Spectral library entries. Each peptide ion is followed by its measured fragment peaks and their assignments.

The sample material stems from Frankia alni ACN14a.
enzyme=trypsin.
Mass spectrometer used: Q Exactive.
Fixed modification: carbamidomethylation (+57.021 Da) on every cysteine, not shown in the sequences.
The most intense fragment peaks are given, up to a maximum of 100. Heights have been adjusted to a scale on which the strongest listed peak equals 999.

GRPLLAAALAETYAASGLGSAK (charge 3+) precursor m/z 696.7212
MZ = 147.113, y = 100, id = y1;
MZ = 157.133, y = 180, id = internal LA-CO;
MZ = 159.092, y = 70;
MZ = 173.092, y = 65, id = y4-NH3++;
MZ = 173.129, y = 65;
MZ = 175.119, y = 419;
MZ = 183.150, y = 100, id = internal PL-CO;
MZ = 185.129, y = 304, id = internal LA;
MZ = 185.165, y = 63;
MZ = 187.072, y = 83;
MZ = 199.180, y = 146;
MZ = 201.087, y = 280, id = internal AE;
MZ = 201.123, y = 78, id = y2-NH3;
MZ = 211.144, y = 107, id = internal PL;
MZ = 213.087, y = 120;
MZ = 215.186, y = 66;
MZ = 218.150, y = 69, id = y2;
MZ = 235.108, y = 80, id = internal YA;
MZ = 237.123, y = 111, id = internal TY-CO;
MZ = 249.160, y = 963;
MZ = 256.166, y = 86, id = internal LAA;
MZ = 265.118, y = 64, id = internal TY;
MZ = 277.155, y = 806;
MZ = 284.125, y = 179;
MZ = 288.202, y = 71;
MZ = 300.155, y = 111;
MZ = 304.163, y = 99;
MZ = 305.183, y = 132, id = y3;
MZ = 314.172, y = 138, id = internal LAE;
MZ = 315.171, y = 63;
MZ = 340.218, y = 158, id = b7++;
MZ = 348.193, y = 59;
MZ = 361.738, y = 58;
MZ = 362.204, y = 299, id = y4;
MZ = 375.734, y = 507, id = b8++;
MZ = 385.207, y = 68, id = internal ALAE;
MZ = 390.240, y = 155;
MZ = 417.249, y = 110;
MZ = 426.767, y = 57;
MZ = 432.277, y = 314, id = b9++;
MZ = 467.796, y = 208, id = b10++;
MZ = 475.284, y = 91, id = y5;
MZ = 527.292, y = 99;
MZ = 530.329, y = 64;
MZ = 531.332, y = 95;
MZ = 532.312, y = 369, id = y6;
MZ = 537.347, y = 75, id = b5;
MZ = 573.841, y = 97, id = b12-H2O++;
MZ = 582.839, y = 75, id = b12++;
MZ = 590.310, y = 116;
MZ = 598.331, y = 410;
MZ = 601.369, y = 150;
MZ = 608.392, y = 158, id = b6;
MZ = 619.343, y = 467, id = y7;
MZ = 640.380, y = 190;
MZ = 641.374, y = 96;
MZ = 646.346, y = 69;
MZ = 672.367, y = 61, id = y8-H2O;
MZ = 679.427, y = 318, id = b7;
MZ = 690.379, y = 694, id = y8;
MZ = 711.444, y = 75;
MZ = 722.467, y = 135, id = a8;
MZ = 729.427, y = 203;
MZ = 730.429, y = 210;
MZ = 739.449, y = 400;
MZ = 743.387, y = 60;
MZ = 750.464, y = 999, id = b8;
MZ = 760.394, y = 217;
MZ = 761.414, y = 859, id = y9;
MZ = 800.464, y = 299;
MZ = 801.469, y = 455;
MZ = 835.551, y = 145, id = a9;
MZ = 852.534, y = 144;
MZ = 863.549, y = 517, id = b9;
MZ = 872.415, y = 67;
MZ = 889.436, y = 184;
MZ = 906.589, y = 72, id = a10;
MZ = 912.487, y = 64;
MZ = 923.562, y = 83;
MZ = 924.477, y = 440, id = y10;
MZ = 929.506, y = 246, id = y20-NH3++;
MZ = 930.510, y = 480;
MZ = 934.585, y = 305, id = b10;
MZ = 935.600, y = 124;
MZ = 1000.543, y = 344;
MZ = 1001.545, y = 869;
MZ = 1025.526, y = 280, id = y11;
MZ = 1036.500, y = 198;
MZ = 1052.616, y = 161;
MZ = 1063.637, y = 221, id = b11;
MZ = 1064.625, y = 88;
MZ = 1113.636, y = 166;
MZ = 1114.633, y = 699;
MZ = 1136.578, y = 77;
MZ = 1146.660, y = 228, id = b12-H2O;
MZ = 1154.570, y = 182, id = y12;
MZ = 1164.672, y = 134, id = b12;
MZ = 1165.520, y = 109;
MZ = 1225.613, y = 121, id = y13;
MZ = 1236.588, y = 93
Reliability: near certain, 99%

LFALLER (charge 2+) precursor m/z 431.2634
MZ = 70.066, y = 59;
MZ = 72.081, y = 82;
MZ = 73.048, y = 101;
MZ = 84.045, y = 13, id = immonium E-H2O;
MZ = 86.097, y = 999, id = immonium L/I;
MZ = 91.058, y = 244;
MZ = 98.985, y = 255;
MZ = 102.056, y = 12, id = immonium E;
MZ = 112.087, y = 10, id = immonium R-NH3;
MZ = 115.087, y = 24;
MZ = 120.081, y = 836, id = immonium F;
MZ = 130.066, y = 21;
MZ = 136.076, y = 37;
MZ = 149.046, y = 24;
MZ = 157.134, y = 40, id = internal AL-CO;
MZ = 158.093, y = 31, id = y1-NH3;
MZ = 167.056, y = 53;
MZ = 169.053, y = 23;
MZ = 173.129, y = 45;
MZ = 175.119, y = 300, id = y1;
MZ = 185.129, y = 50, id = internal AL;
MZ = 191.118, y = 33, id = internal FA-CO;
MZ = 197.130, y = 19;
MZ = 208.954, y = 105;
MZ = 210.951, y = 50;
MZ = 215.139, y = 48, id = internal LE-CO;
MZ = 219.113, y = 53, id = internal FA;
MZ = 227.176, y = 11, id = internal LL;
MZ = 233.165, y = 826, id = a2;
MZ = 243.133, y = 41, id = internal LE;
MZ = 246.156, y = 12;
MZ = 261.160, y = 281, id = b2;
MZ = 269.124, y = 40;
MZ = 287.136, y = 52, id = y2-NH3;
MZ = 298.212, y = 21, id = internal ALL;
MZ = 304.162, y = 61, id = y2;
MZ = 320.920, y = 21;
MZ = 332.197, y = 92, id = b3;
MZ = 343.018, y = 40;
MZ = 344.977, y = 317;
MZ = 359.028, y = 41;
MZ = 359.241, y = 47;
MZ = 360.029, y = 52;
MZ = 361.026, y = 293;
MZ = 400.218, y = 59, id = y3-NH3;
MZ = 413.077, y = 251;
MZ = 415.037, y = 135;
MZ = 417.246, y = 155, id = y3;
MZ = 472.322, y = 34;
MZ = 485.250, y = 11;
MZ = 530.330, y = 247, id = y4;
MZ = 584.342, y = 27, id = y5-NH3;
MZ = 601.367, y = 899, id = y5;
MZ = 619.393, y = 36;
MZ = 748.438, y = 102, id = y6
Reliability: near certain, 99%

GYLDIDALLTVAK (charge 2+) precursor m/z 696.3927
MZ = 102.056, y = 31;
MZ = 120.081, y = 48;
MZ = 129.102, y = 57, id = y1-H2O;
MZ = 130.087, y = 33, id = y1-NH3;
MZ = 133.086, y = 202;
MZ = 136.076, y = 328, id = immonium Y;
MZ = 147.113, y = 72, id = y1;
MZ = 157.133, y = 25, id = internal AL-CO;
MZ = 158.092, y = 28;
MZ = 169.097, y = 27;
MZ = 171.113, y = 22, id = internal VA;
MZ = 175.119, y = 73;
MZ = 177.112, y = 54;
MZ = 183.113, y = 26;
MZ = 183.149, y = 53;
MZ = 185.128, y = 22, id = internal AL;
MZ = 185.165, y = 32;
MZ = 186.088, y = 44;
MZ = 187.071, y = 22, id = internal DA;
MZ = 193.097, y = 999, id = a2;
MZ = 200.140, y = 28, id = y2-H2O;
MZ = 201.124, y = 147, id = y2-NH3;
MZ = 211.144, y = 76;
MZ = 213.160, y = 22;
MZ = 215.139, y = 32, id = internal LT;
MZ = 218.150, y = 149, id = y2;
MZ = 221.092, y = 655, id = b2;
MZ = 229.118, y = 161, id = internal LD;
MZ = 249.160, y = 34;
MZ = 256.126, y = 31;
MZ = 261.159, y = 34;
MZ = 268.167, y = 23;
MZ = 286.140, y = 55;
MZ = 289.155, y = 64;
MZ = 296.197, y = 33;
MZ = 299.172, y = 46;
MZ = 300.155, y = 118, id = internal IDA;
MZ = 317.219, y = 101, id = y3;
MZ = 324.229, y = 60;
MZ = 334.176, y = 129, id = b3;
MZ = 344.145, y = 33, id = internal DID;
MZ = 385.246, y = 29, id = internal LTVA;
MZ = 392.182, y = 37, id = internal YLD;
MZ = 403.198, y = 23;
MZ = 413.239, y = 83, id = internal IDAL;
MZ = 415.182, y = 85, id = internal DIDA;
MZ = 418.266, y = 232, id = y4;
MZ = 420.220, y = 41;
MZ = 421.210, y = 28, id = a4;
MZ = 449.203, y = 140, id = b4;
MZ = 460.291, y = 51;
MZ = 480.319, y = 24;
MZ = 482.262, y = 51;
MZ = 496.278, y = 88;
MZ = 500.272, y = 34;
MZ = 514.287, y = 39;
MZ = 517.268, y = 27;
MZ = 528.266, y = 119;
MZ = 531.350, y = 132, id = y5;
MZ = 534.293, y = 35;
MZ = 549.264, y = 58;
MZ = 575.315, y = 65;
MZ = 595.346, y = 84;
MZ = 596.341, y = 26;
MZ = 611.304, y = 23;
MZ = 613.357, y = 24;
MZ = 615.351, y = 26;
MZ = 641.352, y = 62;
MZ = 644.434, y = 91, id = y6;
MZ = 657.407, y = 28;
MZ = 662.348, y = 82;
MZ = 684.378, y = 24;
MZ = 688.398, y = 28;
MZ = 710.368, y = 38;
MZ = 715.472, y = 158, id = y7;
MZ = 724.386, y = 54;
MZ = 742.402, y = 34;
MZ = 761.419, y = 43;
MZ = 770.497, y = 29;
MZ = 802.442, y = 35;
MZ = 823.459, y = 42;
MZ = 824.450, y = 28;
MZ = 830.499, y = 378, id = y8;
MZ = 854.406, y = 28;
MZ = 857.524, y = 77;
MZ = 885.489, y = 24;
MZ = 889.477, y = 87;
MZ = 910.521, y = 28;
MZ = 923.495, y = 48;
MZ = 943.583, y = 172, id = y9;
MZ = 956.594, y = 74;
MZ = 981.550, y = 45;
MZ = 990.464, y = 38;
MZ = 1008.587, y = 29;
MZ = 1036.579, y = 78;
MZ = 1040.599, y = 24, id = y10-H2O;
MZ = 1058.610, y = 305, id = y10;
MZ = 1069.683, y = 31;
MZ = 1094.637, y = 57;
MZ = 1171.697, y = 96, id = y11
Reliability: near certain, 99%

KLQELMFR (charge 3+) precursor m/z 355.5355
MZ = 84.045, y = 105, id = immonium E-H2O;
MZ = 84.081, y = 198, id = immonium K-NH3;
MZ = 86.097, y = 999, id = immonium L/I;
MZ = 91.058, y = 44;
MZ = 100.051, y = 13;
MZ = 101.072, y = 25, id = immonium Q;
MZ = 101.108, y = 30, id = a1;
MZ = 102.056, y = 115, id = immonium E;
MZ = 104.053, y = 271, id = immonium M;
MZ = 110.072, y = 169;
MZ = 112.087, y = 46, id = immonium R-NH3;
MZ = 115.087, y = 38;
MZ = 116.071, y = 41;
MZ = 120.081, y = 85, id = immonium F;
MZ = 129.102, y = 110;
MZ = 130.050, y = 21;
MZ = 158.093, y = 108, id = y1-NH3;
MZ = 166.061, y = 12;
MZ = 169.134, y = 11;
MZ = 172.109, y = 11;
MZ = 175.119, y = 374, id = y1;
MZ = 190.098, y = 62;
MZ = 195.113, y = 55;
MZ = 197.129, y = 35;
MZ = 197.164, y = 37;
MZ = 203.116, y = 36;
MZ = 212.140, y = 55;
MZ = 213.123, y = 42;
MZ = 214.192, y = 12, id = a2;
MZ = 215.115, y = 45;
MZ = 215.861, y = 13;
MZ = 217.138, y = 11;
MZ = 224.177, y = 36, id = b2-H2O;
MZ = 225.161, y = 12, id = b2-NH3;
MZ = 227.118, y = 12, id = y3++;
MZ = 232.141, y = 240;
MZ = 240.098, y = 23, id = internal QE-H2O;
MZ = 241.081, y = 35;
MZ = 242.151, y = 32, id = internal LQ;
MZ = 242.187, y = 85, id = b2;
MZ = 251.121, y = 76, id = internal MF-CO;
MZ = 251.151, y = 31;
MZ = 253.166, y = 43;
MZ = 258.109, y = 101, id = internal QE;
MZ = 268.594, y = 34;
MZ = 270.193, y = 24;
MZ = 275.172, y = 11;
MZ = 279.117, y = 28, id = internal MF;
MZ = 283.687, y = 19;
MZ = 285.010, y = 144;
MZ = 305.160, y = 124, id = y2-NH3;
MZ = 322.187, y = 488, id = y2;
MZ = 341.182, y = 20;
MZ = 344.207, y = 25;
MZ = 345.225, y = 122;
MZ = 352.162, y = 24;
MZ = 352.235, y = 49, id = b3-H2O;
MZ = 353.220, y = 59, id = b3-NH3;
MZ = 367.717, y = 23;
MZ = 370.246, y = 98, id = b3;
MZ = 371.195, y = 120, id = internal LQE;
MZ = 386.898, y = 13;
MZ = 387.235, y = 28;
MZ = 389.252, y = 29;
MZ = 390.902, y = 21;
MZ = 392.904, y = 24;
MZ = 400.233, y = 28;
MZ = 400.749, y = 25;
MZ = 405.909, y = 24;
MZ = 406.236, y = 30;
MZ = 418.192, y = 31;
MZ = 428.595, y = 47;
MZ = 434.598, y = 39;
MZ = 436.202, y = 30, id = y3-NH3;
MZ = 453.228, y = 668, id = y3;
MZ = 454.224, y = 131;
MZ = 463.264, y = 20;
MZ = 464.255, y = 45;
MZ = 465.245, y = 29;
MZ = 469.799, y = 22;
MZ = 471.296, y = 44, id = a4;
MZ = 481.278, y = 98, id = b4-H2O;
MZ = 482.265, y = 53, id = b4-NH3;
MZ = 484.288, y = 133;
MZ = 499.288, y = 158, id = b4;
MZ = 520.323, y = 84;
MZ = 566.307, y = 53, id = y4;
MZ = 567.332, y = 23;
MZ = 568.355, y = 31;
MZ = 584.380, y = 12, id = a5;
MZ = 588.853, y = 20;
MZ = 594.363, y = 24, id = b5-H2O;
MZ = 594.855, y = 20;
MZ = 595.351, y = 32;
MZ = 597.367, y = 38;
MZ = 608.852, y = 70;
MZ = 612.371, y = 41, id = b5;
MZ = 642.882, y = 13;
MZ = 651.393, y = 93;
MZ = 665.395, y = 29
Reliability: near certain, 99%

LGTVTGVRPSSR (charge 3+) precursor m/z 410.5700
MZ = 86.097, y = 703, id = immonium L/I;
MZ = 102.055, y = 27;
MZ = 104.053, y = 40;
MZ = 110.072, y = 47;
MZ = 112.087, y = 27, id = immonium R-NH3;
MZ = 120.081, y = 13;
MZ = 129.066, y = 28;
MZ = 129.103, y = 85;
MZ = 130.065, y = 11;
MZ = 130.087, y = 12;
MZ = 131.081, y = 13, id = internal GT-CO;
MZ = 136.076, y = 143;
MZ = 143.118, y = 65, id = a2;
MZ = 147.076, y = 53, id = internal SS-CO;
MZ = 147.113, y = 13;
MZ = 155.118, y = 27;
MZ = 157.061, y = 55, id = internal SS-H2O;
MZ = 158.093, y = 14, id = y1-NH3;
MZ = 159.076, y = 42, id = internal GT;
MZ = 169.098, y = 10;
MZ = 169.134, y = 77;
MZ = 171.113, y = 112, id = b2;
MZ = 173.129, y = 99, id = internal TV-CO;
MZ = 175.071, y = 42, id = internal SS;
MZ = 175.119, y = 145, id = y1;
MZ = 185.165, y = 67;
MZ = 197.128, y = 47;
MZ = 201.124, y = 47, id = internal TV;
MZ = 212.140, y = 47;
MZ = 213.160, y = 13;
MZ = 216.369, y = 11;
MZ = 222.632, y = 24;
MZ = 226.155, y = 13;
MZ = 228.098, y = 12;
MZ = 240.134, y = 46, id = internal GTV-H2O;
MZ = 249.160, y = 135;
MZ = 253.093, y = 13;
MZ = 254.096, y = 23;
MZ = 254.150, y = 33, id = b3-H2O;
MZ = 258.145, y = 11, id = internal GTV;
MZ = 272.683, y = 23;
MZ = 277.154, y = 41;
MZ = 310.116, y = 40;
MZ = 310.213, y = 11;
MZ = 311.117, y = 103;
MZ = 325.224, y = 24;
MZ = 328.206, y = 28;
MZ = 329.224, y = 38;
MZ = 333.515, y = 22;
MZ = 347.865, y = 31;
MZ = 351.207, y = 12, id = y6++;
MZ = 366.872, y = 132;
MZ = 379.717, y = 111, id = y7++;
MZ = 382.191, y = 32;
MZ = 393.745, y = 25;
MZ = 408.227, y = 12;
MZ = 421.728, y = 55, id = y8-NH3++;
MZ = 430.241, y = 365, id = y8++;
MZ = 431.264, y = 42;
MZ = 443.280, y = 11;
MZ = 444.257, y = 89;
MZ = 446.237, y = 108, id = y4;
MZ = 470.770, y = 10, id = y9-H2O++;
MZ = 473.283, y = 29;
MZ = 477.287, y = 12;
MZ = 479.774, y = 210, id = y9++;
MZ = 491.803, y = 65;
MZ = 499.775, y = 22;
MZ = 508.287, y = 30;
MZ = 519.279, y = 22;
MZ = 521.296, y = 27, id = y10-H2O++;
MZ = 527.325, y = 30;
MZ = 530.299, y = 374, id = y10++;
MZ = 535.292, y = 11;
MZ = 536.797, y = 35;
MZ = 540.800, y = 12;
MZ = 541.295, y = 29;
MZ = 544.360, y = 179;
MZ = 545.356, y = 31;
MZ = 549.804, y = 444, id = y11-H2O++;
MZ = 558.810, y = 999, id = y11++;
MZ = 559.412, y = 11;
MZ = 572.350, y = 26;
MZ = 585.314, y = 22, id = y5-NH3;
MZ = 605.326, y = 33;
MZ = 606.327, y = 82;
MZ = 657.440, y = 36;
MZ = 673.400, y = 62;
MZ = 705.401, y = 24;
MZ = 741.402, y = 75, id = y7-NH3;
MZ = 786.485, y = 59;
MZ = 842.446, y = 85, id = y8-NH3;
MZ = 942.508, y = 12;
MZ = 943.496, y = 11
Reliability: near certain, 99%